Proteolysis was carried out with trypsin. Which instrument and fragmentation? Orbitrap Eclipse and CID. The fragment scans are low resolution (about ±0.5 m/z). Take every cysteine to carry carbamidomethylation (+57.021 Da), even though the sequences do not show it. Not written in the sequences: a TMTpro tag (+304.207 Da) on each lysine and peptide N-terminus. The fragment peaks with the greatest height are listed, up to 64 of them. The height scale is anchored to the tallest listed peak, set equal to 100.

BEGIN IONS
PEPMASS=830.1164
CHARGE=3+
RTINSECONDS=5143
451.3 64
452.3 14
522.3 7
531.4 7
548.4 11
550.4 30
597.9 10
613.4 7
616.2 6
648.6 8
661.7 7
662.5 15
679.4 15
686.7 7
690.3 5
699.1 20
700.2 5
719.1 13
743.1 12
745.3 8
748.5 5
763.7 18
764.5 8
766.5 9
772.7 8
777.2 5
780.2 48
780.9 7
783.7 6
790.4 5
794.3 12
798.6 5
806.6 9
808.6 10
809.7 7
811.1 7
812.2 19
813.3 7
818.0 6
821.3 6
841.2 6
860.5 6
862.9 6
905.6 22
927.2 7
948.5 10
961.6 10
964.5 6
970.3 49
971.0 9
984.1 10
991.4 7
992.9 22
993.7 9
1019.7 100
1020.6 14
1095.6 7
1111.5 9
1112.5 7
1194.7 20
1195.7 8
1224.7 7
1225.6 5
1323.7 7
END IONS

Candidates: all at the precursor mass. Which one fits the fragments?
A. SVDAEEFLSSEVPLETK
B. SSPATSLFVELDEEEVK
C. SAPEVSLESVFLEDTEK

B

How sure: confident, 99%
Assignments:
mz,ion
451.3,y1
452.3,y1 isotope
548.4,a3 or b8^2
550.4,y2
597.9,b9^2
662.5,b10^2 or y3-17
679.4,y3
719.1,b11^2
748.5,b5
790.4,y4-18
808.6,y4
809.7,y4 isotope
905.6,b14^2
948.5,b7
970.3,b15^2
1019.7,b16^2
1095.6,b8
1194.7,b9
1195.7,b9 isotope
1323.7,b10